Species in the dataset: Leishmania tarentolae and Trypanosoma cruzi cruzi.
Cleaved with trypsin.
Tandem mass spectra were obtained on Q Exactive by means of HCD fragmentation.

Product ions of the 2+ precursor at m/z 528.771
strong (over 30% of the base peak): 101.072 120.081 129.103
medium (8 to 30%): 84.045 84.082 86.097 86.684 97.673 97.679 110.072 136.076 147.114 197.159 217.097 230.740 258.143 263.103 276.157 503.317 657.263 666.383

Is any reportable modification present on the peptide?
No, none.

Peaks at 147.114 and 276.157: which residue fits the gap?
Observed 129.043, residue mass 129.043, matched to glutamate (E).

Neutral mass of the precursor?
1055.527 Da; that is (m/z − 1.00728) times 2.

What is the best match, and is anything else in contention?
FDQYVKEK
Posterior probability: 99%

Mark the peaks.
84.05 immonium E-H2O | 84.08 immonium K-NH3 | 101.07 immonium Q | 120.08 immonium F | 129.10 y1-H2O | 136.08 immonium Y | 147.11 y1 | 258.14 y2-H2O | 263.10 b2 | 276.16 y2 | 503.32 y4 | 666.38 y5

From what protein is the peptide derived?
Trichohyalin (LtaPh_2210000, A0A640KG94, Leishmania tarentolae), residues 40 to 47.